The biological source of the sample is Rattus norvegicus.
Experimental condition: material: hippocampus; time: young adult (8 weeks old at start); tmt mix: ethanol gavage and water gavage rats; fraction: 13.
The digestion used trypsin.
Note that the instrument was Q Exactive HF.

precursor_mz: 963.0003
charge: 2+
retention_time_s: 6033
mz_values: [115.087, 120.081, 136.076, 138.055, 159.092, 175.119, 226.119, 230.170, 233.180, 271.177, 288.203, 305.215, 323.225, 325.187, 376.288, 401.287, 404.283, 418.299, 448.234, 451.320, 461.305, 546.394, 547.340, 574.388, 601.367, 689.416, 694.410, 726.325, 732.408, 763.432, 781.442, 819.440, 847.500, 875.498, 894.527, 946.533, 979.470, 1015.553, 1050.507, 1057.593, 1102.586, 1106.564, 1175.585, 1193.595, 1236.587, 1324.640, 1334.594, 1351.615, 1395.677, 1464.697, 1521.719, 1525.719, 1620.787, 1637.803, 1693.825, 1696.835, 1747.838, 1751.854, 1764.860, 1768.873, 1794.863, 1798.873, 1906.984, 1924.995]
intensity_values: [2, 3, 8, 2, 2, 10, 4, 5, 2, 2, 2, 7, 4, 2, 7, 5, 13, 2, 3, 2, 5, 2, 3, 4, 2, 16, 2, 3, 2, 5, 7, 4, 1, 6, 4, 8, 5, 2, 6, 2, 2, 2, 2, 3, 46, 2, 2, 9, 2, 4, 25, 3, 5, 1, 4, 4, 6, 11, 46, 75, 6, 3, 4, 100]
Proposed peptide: (tmtpro)-VGLDWAC(cam)SMAEILR (prob. 0.99)
Mods: a TMTpro tag on the N-terminus and carbamidomethylation on C7
Theoretical neutral mass: 1923.9871 Da
Error: -0.6 ppm
Share of listed intensity explained: 57%
Cleavages seen: 13 of 13
Species: Rattus norvegicus
Measured neutral mass: 1923.986 Da
Residues whose order the peaks leave open: none
Peaks accounted for: y1 175.119; y2 288.203; y3 401.287; y5 601.367; y6 732.408; y7 819.440; y8 979.470; y9 1050.507; y10 1236.587; y11 1351.615; y12 1464.697; y13 1521.719; b1 404.283; b2 461.305; b3 574.388; b4 689.416; b5 875.498; b6 946.533; b7 1106.564; b8 1193.595; b9 1324.640; b10 1395.677; b12 1637.803; y2-NH3 271.177; y11-NH3 1334.594; b8-H2O 1175.585; a1 376.288; a3 546.394; a5 847.500; p 1924.995; imm W 159.092; intact tag 305.215